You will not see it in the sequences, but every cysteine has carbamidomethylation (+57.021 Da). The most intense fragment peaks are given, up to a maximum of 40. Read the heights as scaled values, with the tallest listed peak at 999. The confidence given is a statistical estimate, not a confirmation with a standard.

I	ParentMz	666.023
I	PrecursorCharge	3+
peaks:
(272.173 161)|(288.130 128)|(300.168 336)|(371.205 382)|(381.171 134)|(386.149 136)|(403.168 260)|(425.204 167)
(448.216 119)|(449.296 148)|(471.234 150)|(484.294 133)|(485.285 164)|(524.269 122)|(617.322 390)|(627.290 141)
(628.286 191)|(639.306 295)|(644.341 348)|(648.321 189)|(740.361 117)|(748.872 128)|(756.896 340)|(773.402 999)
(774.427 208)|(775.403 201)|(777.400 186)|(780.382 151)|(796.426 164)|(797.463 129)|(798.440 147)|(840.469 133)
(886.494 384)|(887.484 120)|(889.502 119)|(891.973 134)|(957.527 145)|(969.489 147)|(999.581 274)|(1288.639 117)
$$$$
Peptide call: LWALPQCQLLGVFTGHR, firm
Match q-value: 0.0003
From protein: Transducin beta-like protein 3 (Tbl3, Q8C4J7)
Position in protein: 505-521
Protein's organism: Mus musculus
Measured neutral mass: 1995.047 Da
Stretches of unproven order: L1-W2, P5-Q6, C7-Q8, G11-V12, F13-R17
Fragment ions:
272.173  a2
300.168  b2
371.205  b3
386.149  int(PQC)
484.294  b4
617.322  y5
644.341  y11 2+
756.896  y13 2+
773.402  y7
886.494  y8
999.581  y9

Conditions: Sample source (organism): Mus musculus. Sample conditions: material: sperm from caudal epididymis; time: 8 weeks old; multiplexed genotypes: Tmem232 knockout and wild type. Digestion was done with trypsin. These spectra were measured on timsTOF Pro. Note that fragments of known charge are reported as if singly charged.